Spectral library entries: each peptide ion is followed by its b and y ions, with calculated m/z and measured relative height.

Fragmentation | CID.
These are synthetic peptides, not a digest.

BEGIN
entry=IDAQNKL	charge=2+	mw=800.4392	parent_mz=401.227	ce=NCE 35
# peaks
[573.336 1000] = y5,
[229.118 520] = b2,
[688.362 450] = y6,
[670.352 190] = b6,
[374.240 140] = y3,
[502.298 110] = y4,
[300.155 90] = b3,
[335.680 90] = b6++,
[132.102 70] = y1,
[344.685 50] = y6++,
[428.214 40] = b4,
[542.257 40] = b5,
[260.197 30] = y2,
[287.171 30] = y5++
END

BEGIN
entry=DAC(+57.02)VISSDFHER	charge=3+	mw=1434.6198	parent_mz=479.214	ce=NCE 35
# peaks
[625.285 1000] = y10++,
[545.270 530] = y9++,
[495.736 490] = y8++,
[439.194 270] = y7++,
[347.102 160] = b3,
[446.170 120] = b4,
[187.071 70] = b2,
[441.220 70] = y3,
[395.678 50] = y6++,
[559.254 40] = b5,
[294.648 30] = y4++,
[646.286 30] = b6,
[352.162 20] = y5++,
[588.289 20] = y4,
[660.804 20] = y11++,
[877.380 20] = y7,
[175.119 10] = y1,
[304.162 10] = y2,
[631.261 10] = b11++,
[703.316 10] = y5,
[790.348 10] = y6
END

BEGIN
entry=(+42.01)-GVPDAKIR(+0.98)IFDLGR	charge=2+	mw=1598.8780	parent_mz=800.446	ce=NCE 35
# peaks
[701.396 1000] = y12++,
[345.224 540] = y3,
[720.404 480] = y6,
[595.356 380] = y10++,
[990.573 270] = y8,
[1255.668 260] = b11,
[607.320 230] = y5,
[723.404 230] = b7,
[877.489 180] = y7,
[460.251 130] = y4,
[482.225 100] = b5,
[750.930 100] = y13++,
[1118.668 70] = y9,
[411.187 50] = b4,
[1304.732 40] = y11,
[880.489 30] = b8,
[993.573 30] = b9,
[1401.785 30] = y12,
[497.290 20] = b9++,
[652.870 20] = y11++,
[1140.641 20] = b10,
[570.824 10] = b10++,
[628.338 10] = b11++,
[1189.705 10] = y10,
[1425.774 10] = b13
END

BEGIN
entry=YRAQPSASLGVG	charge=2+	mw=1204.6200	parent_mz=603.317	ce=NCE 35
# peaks
[565.801 1000] = b11++,
[519.267 120] = b4,
[687.367 110] = y8,
[516.267 100] = b10++,
[1031.527 90] = b10,
[974.505 80] = b9,
[774.389 50] = b7,
[861.421 30] = b8,
[432.245 20] = y5,
[487.756 20] = b9++,
[232.129 10] = y3,
[345.213 10] = y4,
[521.786 10] = y11++,
[703.352 10] = b6
END

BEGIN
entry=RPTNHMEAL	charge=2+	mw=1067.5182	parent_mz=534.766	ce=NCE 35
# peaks
[469.252 1000] = b4,
[433.701 730] = b7++,
[606.311 130] = b5,
[737.351 110] = b6,
[369.179 80] = b6++,
[303.659 50] = b5++,
[332.182 40] = y3,
[254.161 30] = b2,
[355.209 30] = b3,
[463.222 30] = y4,
[866.394 30] = b7,
[600.281 20] = y5,
[815.372 20] = y7,
[203.139 10] = y2
END

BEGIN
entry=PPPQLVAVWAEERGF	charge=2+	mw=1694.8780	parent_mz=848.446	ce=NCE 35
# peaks
[799.920 1000] = y14++,
[1064.516 220] = y9,
[894.410 200] = y7,
[751.394 150] = y13++,
[1501.780 140] = y13,
[1163.584 120] = y10,
[993.479 110] = y8,
[1276.668 90] = y11,
[508.251 70] = y4,
[708.331 70] = y6,
[802.482 50] = b8,
[632.377 40] = b6,
[533.308 30] = b5,
[637.294 30] = y5,
[703.414 30] = b7,
[737.396 30] = b13++,
[1188.641 30] = b11,
[379.209 20] = y3,
[420.224 20] = b4,
[765.907 20] = b14++,
[988.561 20] = b9,
[1404.727 10] = y12
END